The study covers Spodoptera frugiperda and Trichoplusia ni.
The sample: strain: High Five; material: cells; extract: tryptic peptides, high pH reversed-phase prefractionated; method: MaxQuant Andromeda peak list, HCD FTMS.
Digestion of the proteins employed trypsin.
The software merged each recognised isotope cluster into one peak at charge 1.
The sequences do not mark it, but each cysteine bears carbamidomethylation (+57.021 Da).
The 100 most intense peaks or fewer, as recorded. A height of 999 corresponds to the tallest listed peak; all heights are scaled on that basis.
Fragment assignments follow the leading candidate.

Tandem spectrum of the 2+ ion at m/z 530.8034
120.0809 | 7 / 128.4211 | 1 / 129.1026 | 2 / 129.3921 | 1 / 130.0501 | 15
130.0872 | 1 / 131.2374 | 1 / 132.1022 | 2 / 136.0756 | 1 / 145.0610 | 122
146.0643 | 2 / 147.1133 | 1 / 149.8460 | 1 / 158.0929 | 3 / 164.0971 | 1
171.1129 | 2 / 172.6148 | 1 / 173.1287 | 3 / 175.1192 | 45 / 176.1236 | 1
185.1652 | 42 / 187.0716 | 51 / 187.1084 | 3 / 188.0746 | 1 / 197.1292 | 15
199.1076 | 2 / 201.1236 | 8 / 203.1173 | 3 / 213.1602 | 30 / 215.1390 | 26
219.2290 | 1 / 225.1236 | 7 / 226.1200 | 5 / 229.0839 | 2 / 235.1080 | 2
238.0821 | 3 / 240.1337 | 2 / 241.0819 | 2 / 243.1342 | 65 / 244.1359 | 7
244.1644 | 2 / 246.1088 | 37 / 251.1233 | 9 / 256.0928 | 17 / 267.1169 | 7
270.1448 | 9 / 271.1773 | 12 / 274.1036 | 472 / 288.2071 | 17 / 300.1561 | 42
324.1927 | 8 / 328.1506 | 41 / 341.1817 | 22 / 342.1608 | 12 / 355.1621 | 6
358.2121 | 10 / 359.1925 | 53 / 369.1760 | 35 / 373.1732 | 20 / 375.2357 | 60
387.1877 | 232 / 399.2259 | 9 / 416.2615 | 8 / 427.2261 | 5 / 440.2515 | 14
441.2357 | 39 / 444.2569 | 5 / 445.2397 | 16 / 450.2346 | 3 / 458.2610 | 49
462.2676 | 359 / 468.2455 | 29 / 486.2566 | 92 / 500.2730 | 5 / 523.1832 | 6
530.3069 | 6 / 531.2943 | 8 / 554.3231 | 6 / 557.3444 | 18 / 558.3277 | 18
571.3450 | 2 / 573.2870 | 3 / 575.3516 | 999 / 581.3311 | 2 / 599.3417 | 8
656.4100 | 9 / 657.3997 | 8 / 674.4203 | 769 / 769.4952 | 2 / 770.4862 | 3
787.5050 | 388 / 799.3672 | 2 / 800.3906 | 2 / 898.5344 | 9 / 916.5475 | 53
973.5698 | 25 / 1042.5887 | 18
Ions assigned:
175.1192 → y1
288.2071 → y2
375.2357 → y3
462.2676 → y4
575.3516 → y5
674.4203 → y6
787.5050 → y7
916.5475 → y8
973.5698 → y9
145.0610 → b2
274.1036 → b3
387.1877 → b4
486.2566 → b5
599.3417 → b6
158.0929 → y1-17
271.1773 → y2-17
358.2121 → y3-17
444.2569 → y4-18
445.2397 → y4-17
557.3444 → y5-18
558.3277 → y5-17
656.4100 → y6-18
657.3997 → y6-17
769.4952 → y7-18
898.5344 → y8-18
256.0928 → b3-18
369.1760 → b4-18
468.2455 → b5-18
581.3311 → b6-18
246.1088 → a3
359.1925 → a4
458.2610 → a5
571.3450 → a6
173.1287 → internal IS-28
185.1652 → internal LV-28
187.0716 → internal GE
201.1236 → internal IS
213.1602 → internal LV
215.1390 → internal EL-28
225.1236 → internal EL-18
243.1342 → internal EL
300.1561 → internal GEL
399.2259 → internal GELV
146.0643 → b2 M+1
176.1236 → y1 M+1
188.0746 → internal GE M+1
244.1359 → internal EL M+1
Candidate peptides:
#1 SGELVISSLR, probability 0.99
PTMs: none; Calculated mass: 1059.5924 Da; Mass error: -0.2 ppm; Bonds covered: 9 of 9; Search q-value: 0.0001; Observed mass: 1059.592 Da; Order not fixed by the main ion series: none